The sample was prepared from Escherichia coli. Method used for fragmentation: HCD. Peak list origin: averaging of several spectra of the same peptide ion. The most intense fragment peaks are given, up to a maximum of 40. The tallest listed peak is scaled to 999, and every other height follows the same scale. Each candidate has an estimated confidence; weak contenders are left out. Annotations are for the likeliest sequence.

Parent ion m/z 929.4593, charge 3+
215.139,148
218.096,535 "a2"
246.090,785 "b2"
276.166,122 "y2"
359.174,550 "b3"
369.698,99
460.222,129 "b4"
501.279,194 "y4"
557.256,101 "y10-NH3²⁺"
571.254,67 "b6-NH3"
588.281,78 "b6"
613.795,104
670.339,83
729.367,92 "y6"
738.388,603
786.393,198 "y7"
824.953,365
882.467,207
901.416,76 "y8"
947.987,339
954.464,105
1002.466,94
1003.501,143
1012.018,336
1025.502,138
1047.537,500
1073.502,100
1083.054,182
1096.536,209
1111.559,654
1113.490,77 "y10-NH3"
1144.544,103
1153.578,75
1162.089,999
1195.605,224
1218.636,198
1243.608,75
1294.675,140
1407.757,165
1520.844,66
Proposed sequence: NMITGAAQMDGAILVVAAT[+57.0215]DGPMPQTR
Conf.: good, 90%
Mods: carbamidomethylation on T19 | Chemical formula: C116H196N34O39S3 | Calculated mass: 2785.3561 Da | Intensity explained: 32% | Backbone bonds with an ion: 9 of 26